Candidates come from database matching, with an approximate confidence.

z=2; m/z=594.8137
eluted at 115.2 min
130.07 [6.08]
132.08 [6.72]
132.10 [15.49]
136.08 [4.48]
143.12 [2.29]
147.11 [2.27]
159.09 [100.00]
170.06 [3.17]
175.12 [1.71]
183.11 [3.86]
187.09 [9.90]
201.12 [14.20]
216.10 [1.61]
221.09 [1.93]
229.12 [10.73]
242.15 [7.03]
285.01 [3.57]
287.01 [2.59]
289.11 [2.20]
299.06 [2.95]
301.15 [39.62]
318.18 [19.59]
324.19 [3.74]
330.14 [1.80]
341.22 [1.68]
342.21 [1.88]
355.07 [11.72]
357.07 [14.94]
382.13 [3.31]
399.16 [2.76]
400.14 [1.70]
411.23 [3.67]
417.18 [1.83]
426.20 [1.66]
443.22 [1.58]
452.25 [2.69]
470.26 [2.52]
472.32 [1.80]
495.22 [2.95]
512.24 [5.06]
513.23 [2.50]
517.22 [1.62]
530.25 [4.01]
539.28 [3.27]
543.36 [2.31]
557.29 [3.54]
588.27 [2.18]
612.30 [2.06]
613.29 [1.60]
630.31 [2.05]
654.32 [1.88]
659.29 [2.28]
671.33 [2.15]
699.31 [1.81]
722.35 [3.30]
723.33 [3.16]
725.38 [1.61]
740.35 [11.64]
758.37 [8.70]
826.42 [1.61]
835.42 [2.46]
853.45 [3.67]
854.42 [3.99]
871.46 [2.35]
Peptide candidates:
1) EVIQSNSLWL [0.99]
Modifications: none
Error: -4.9 ppm
Share of listed intensity explained: 56%
Bond coverage: 8 of 9
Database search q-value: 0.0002
Precursor neutral mass: 1187.613 Da
Peptide ends: one end was not made by the enzyme
Residues the ladder does not order: E1-V2
Explained peaks:
130.07 [6.08] <?>
132.08 [6.72] <?>
132.10 [15.49] <y1+>
136.08 [4.48] <?>
143.12 [2.29] <?>
147.11 [2.27] <?>
159.09 [100.00] <imm W>
170.06 [3.17] <?>
175.12 [1.71] <?>
183.11 [3.86] <?>
187.09 [9.90] <?>
201.12 [14.20] <a2+>
216.10 [1.61] <internal QS>
221.09 [1.93] <?>
229.12 [10.73] <b2+>
242.15 [7.03] <internal IQ>
285.01 [3.57] <?>
287.01 [2.59] <?>
289.11 [2.20] <internal SNS>
299.06 [2.95] <?>
301.15 [39.62] <?>
318.18 [19.59] <y2+>
324.19 [3.74] <b3-H2O+>
330.14 [1.80] <internal QSN>
341.22 [1.68] <internal VIQ>
342.21 [1.88] <b3+>
355.07 [11.72] <?>
357.07 [14.94] <?>
382.13 [3.31] <?>
399.16 [2.76] <?>
400.14 [1.70] <?>
411.23 [3.67] <?>
417.18 [1.83] <?>
426.20 [1.66] <?>
443.22 [1.58] <internal IQSN>
452.25 [2.69] <b4-H2O+>
470.26 [2.52] <b4+>
472.32 [1.80] <?>
495.22 [2.95] <?>
512.24 [5.06] <?>
513.23 [2.50] <?>
517.22 [1.62] <?>
530.25 [4.01] <?>
539.28 [3.27] <b5-H2O+>
543.36 [2.31] <?>
557.29 [3.54] <b5+>
588.27 [2.18] <?>
612.30 [2.06] <?>
613.29 [1.60] <?>
630.31 [2.05] <?>
654.32 [1.88] <b6-NH3+>
659.29 [2.28] <?>
671.33 [2.15] <b6+>
699.31 [1.81] <?>
722.35 [3.30] <?>
723.33 [3.16] <?>
725.38 [1.61] <?>
740.35 [11.64] <b7-H2O+>
758.37 [8.70] <b7+>
826.42 [1.61] <?>
835.42 [2.46] <?>
853.45 [3.67] <b8-H2O+>
854.42 [3.99] <b8-NH3+>
871.46 [2.35] <b8+>

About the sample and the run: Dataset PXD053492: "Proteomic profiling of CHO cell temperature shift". This sample is of Cricetulus griseus origin. The sample: strain: CHO-K1 (monoclonal antibody producing); material: cells; medium: SFM-II; treatment: 37 °C (no shift). Proteins were digested with trypsin. Which instrument and fragmentation? Orbitrap Eclipse and HCD.